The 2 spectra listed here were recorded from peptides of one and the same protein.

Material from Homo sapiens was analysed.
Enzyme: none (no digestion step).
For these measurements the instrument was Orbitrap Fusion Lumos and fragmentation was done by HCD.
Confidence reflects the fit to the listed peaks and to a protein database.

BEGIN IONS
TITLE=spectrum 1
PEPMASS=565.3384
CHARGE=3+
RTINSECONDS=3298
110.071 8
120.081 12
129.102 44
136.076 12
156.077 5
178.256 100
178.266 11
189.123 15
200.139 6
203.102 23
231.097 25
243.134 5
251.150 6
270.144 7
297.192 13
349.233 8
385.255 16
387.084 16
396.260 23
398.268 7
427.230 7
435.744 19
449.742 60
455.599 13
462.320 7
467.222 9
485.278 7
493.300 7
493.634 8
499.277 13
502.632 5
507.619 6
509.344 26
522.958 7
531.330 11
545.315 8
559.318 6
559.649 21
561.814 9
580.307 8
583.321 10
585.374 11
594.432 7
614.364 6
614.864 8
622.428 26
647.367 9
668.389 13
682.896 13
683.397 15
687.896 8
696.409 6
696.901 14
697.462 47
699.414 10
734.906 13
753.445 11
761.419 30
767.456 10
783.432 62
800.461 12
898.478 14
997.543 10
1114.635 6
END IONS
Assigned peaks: 189.12 (y2 +IG), 697.46 (y7), 349.23 (y7(2+)), 231.10 (b2 +TE), 761.42 (b7), 898.48 (b8 +H), 449.74 (b8(2+)), 997.54 (b9 +V), 499.28 (b9(2+)), 583.32 (b11(2+) +PA), 647.37 (b12(2+) +K), 696.90 (b13(2+) +V), 753.45 (b14(2+) +I), 687.90 (b13-H2O(2+)), 203.10 (a2), 297.19 (internal-PAK), 396.26 (internal-VPAK), 509.34 (internal-PAKVI), 622.43 (internal-PAKVII), 110.07 (immonium H), 120.08 (immonium F)
Top candidate: TEAKAFLHVPAKVIIG
Estimated confidence: firm
Another precursor seems to contribute: DTIHIWKTNSLPLR [z=3] - 385.26 (y3), 467.22 (b4), 580.31 (b5), 585.37 (y5), 699.41 (y6), 800.46 (y7), 1114.64 (y9)

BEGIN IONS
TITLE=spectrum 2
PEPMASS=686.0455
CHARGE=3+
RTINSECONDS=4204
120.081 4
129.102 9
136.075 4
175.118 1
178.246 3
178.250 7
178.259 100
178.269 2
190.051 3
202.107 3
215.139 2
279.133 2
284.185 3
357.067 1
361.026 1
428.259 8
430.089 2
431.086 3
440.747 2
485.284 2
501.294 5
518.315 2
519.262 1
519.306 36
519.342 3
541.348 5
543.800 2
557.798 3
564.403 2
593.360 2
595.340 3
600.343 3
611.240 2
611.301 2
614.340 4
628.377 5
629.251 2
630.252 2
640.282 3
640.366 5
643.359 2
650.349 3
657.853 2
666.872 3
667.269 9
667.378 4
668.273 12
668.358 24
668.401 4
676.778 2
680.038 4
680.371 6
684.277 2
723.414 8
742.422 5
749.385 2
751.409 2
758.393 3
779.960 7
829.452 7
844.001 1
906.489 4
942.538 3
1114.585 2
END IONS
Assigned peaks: 175.12 (y1 +R), 428.26 (y4 +GPV), 541.35 (y5 +I), 628.38 (y6 +S), 742.42 (y7 +N), 829.45 (y8 +S), 942.54 (y9 +L), 666.87 (y12(2+) +RYA), 723.41 (y13(2+) +L), 779.96 (y14(2+) +I), 844.00 (y15(2+) +K), 611.30 (b5), 440.75 (b7(2+) +LR), 1114.59 (b9 +YA), 557.80 (b9(2+)), 614.34 (b10(2+) +L), 657.85 (b11(2+) +S), 758.39 (b13(2+) +NS), 749.39 (b13-H2O(2+)), 680.04 (precursor-H2O(3+)), 680.37 (precursor-NH3(3+)), 136.08 (immonium Y)
Top candidate: (-17.03)-QEEKILRYALSNSIGPVR
Estimated confidence: firm

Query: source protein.
Nidogen-1 (NID1, P14543).

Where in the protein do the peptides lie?
QEEKILRYALSNSIGPVR (644-661), TEAKAFLHVPAKVIIG (967-982).

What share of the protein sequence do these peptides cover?
That is 34 of 1247 residues, so 3%.